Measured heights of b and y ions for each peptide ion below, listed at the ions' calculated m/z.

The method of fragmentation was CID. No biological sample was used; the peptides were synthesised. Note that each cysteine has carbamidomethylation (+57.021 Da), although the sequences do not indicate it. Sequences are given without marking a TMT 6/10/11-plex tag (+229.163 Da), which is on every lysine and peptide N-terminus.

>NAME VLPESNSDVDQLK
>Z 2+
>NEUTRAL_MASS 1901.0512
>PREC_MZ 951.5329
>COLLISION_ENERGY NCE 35
1460.743 / 100 "y11"
617.418 / 78 "y3"
1285.647 / 66 "b10"
442.323 / 65 "b2"
473.774 / 50 "y6^2"
831.514 / 47 "y5"
1071.552 / 38 "b8"
329.239 / 35 "b1"
1234.648 / 26 "y9"
376.276 / 24 "y1"
1573.827 / 22 "y12"
668.418 / 18 "b4"
732.445 / 17 "y4"
787.417 / 13 "y12^2"
1526.790 / 12 "b12"
489.360 / 11 "y2"
1033.573 / 11 "y7"
1147.616 / 10 "y8"
869.493 / 9 "b6"
1170.620 / 9 "b9"
755.450 / 6 "b5"
730.875 / 5 "y11^2"
1363.690 / 5 "y10"
1413.706 / 5 "b11"
539.375 / 2 "b3"

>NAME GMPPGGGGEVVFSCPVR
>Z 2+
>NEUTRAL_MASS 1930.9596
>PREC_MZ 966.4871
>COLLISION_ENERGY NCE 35
757.875 / 100 "y15^2"
1514.742 / 89 "y15"
418.232 / 35 "b2"
1417.689 / 19 "y14"
709.348 / 12 "y14^2"
1320.636 / 11 "y13"
765.371 / 10 "y6"
864.440 / 8 "y7"
1167.603 / 8 "b11"
287.192 / 7 "b1"
1068.535 / 7 "b10"
1314.671 / 7 "b12"
618.303 / 5 "y5"
1263.615 / 5 "y12"
1561.734 / 5 "b14"
515.285 / 4 "b3"
1206.594 / 4 "y11"
1401.703 / 4 "b13"
1757.855 / 4 "b16"
531.271 / 3 "y4"
1149.572 / 3 "y10"
1645.782 / 3 "y16"
371.240 / 2 "y3"
669.359 / 2 "b5"
726.381 / 2 "b6"
783.402 / 2 "b7"
840.424 / 2 "b8"
969.466 / 2 "b9"
632.311 / 1 "y12^2"
823.395 / 1 "y16^2"
1092.551 / 1 "y9"

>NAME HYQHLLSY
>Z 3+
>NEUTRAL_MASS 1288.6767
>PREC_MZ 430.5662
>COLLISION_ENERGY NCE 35
511.293 / 100 "b6^2"
554.809 / 78 "b7^2"
269.113 / 50 "y2"
454.751 / 50 "b5^2"
182.081 / 37 "y1"
398.209 / 19 "b4^2"
367.229 / 4 "b1"
380.703 / 3 "y6^2"
462.235 / 3 "y7^2"
329.679 / 2 "b3^2"
530.292 / 2 "b2"
658.351 / 2 "b3"
382.197 / 1 "y3"
795.410 / 1 "b4"

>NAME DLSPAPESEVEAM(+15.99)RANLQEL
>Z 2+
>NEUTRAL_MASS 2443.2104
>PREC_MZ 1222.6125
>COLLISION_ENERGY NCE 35
1190.583 / 100 "y10"
545.313 / 4 "b3"
713.403 / 4 "b5"
1157.065 / 4 "b19^2"
939.498 / 3 "b7"
1155.573 / 3 "b9"
1383.684 / 3 "b11"
458.281 / 2 "b2"
1061.541 / 2 "y9"
1092.544 / 2 "b18^2"
1731.822 / 2 "y15"
1899.912 / 2 "y17"
345.197 / 1 "b1"
645.330 / 1 "y11^2"
971.973 / 1 "b16^2"
1028.515 / 1 "b17^2"
1254.641 / 1 "b10"
1505.726 / 1 "y13"

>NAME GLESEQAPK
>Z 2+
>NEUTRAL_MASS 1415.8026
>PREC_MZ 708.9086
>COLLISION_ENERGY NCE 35
473.328 / 100 "y2"
944.489 / 67 "b7"
873.452 / 54 "b6"
529.318 / 38 "b3"
888.499 / 36 "y6"
745.393 / 33 "b5"
376.276 / 25 "y1"
672.424 / 24 "y4"
544.366 / 22 "y3"
444.753 / 21 "y6^2"
509.274 / 14 "y7^2"
616.350 / 14 "b4"
400.276 / 13 "b2"
1017.541 / 13 "y7"
801.467 / 11 "y5"
287.192 / 10 "b1"
1041.541 / 6 "b8"
1130.625 / 6 "y8"
565.816 / 4 "y8^2"
401.237 / 3 "y5^2"

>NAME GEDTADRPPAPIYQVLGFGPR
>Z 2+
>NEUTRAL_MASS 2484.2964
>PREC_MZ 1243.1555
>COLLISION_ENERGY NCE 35
834.473 / 100 "y15^2"
978.029 / 89 "y18^2"
1511.837 / 44 "y14"
818.373 / 42 "b6"
1667.938 / 31 "y15"
1035.542 / 22 "y19^2"
974.474 / 14 "b7"
531.261 / 12 "b3"
1036.557 / 7 "y9"
1156.100 / 5 "b20^2"
1246.694 / 5 "y11"
756.422 / 4 "y14^2"
977.018 / 4 "b16^2"
1005.528 / 4 "b17^2"
1079.062 / 4 "b18^2"
1107.573 / 4 "b19^2"
1414.784 / 4 "y13"
927.505 / 3 "y17^2"
416.234 / 2 "b2"
533.283 / 2 "y5"
632.309 / 2 "b4"
703.346 / 2 "b5"
745.436 / 2 "y7"
873.494 / 2 "y8"
891.986 / 2 "y16^2"
1317.731 / 2 "y12"
1740.875 / 2 "b14"
1953.028 / 2 "b16"
1955.050 / 2 "y18"
920.476 / 1 "b15^2"
1100.063 / 1 "y20^2"
1149.641 / 1 "y10"
1168.580 / 1 "b9"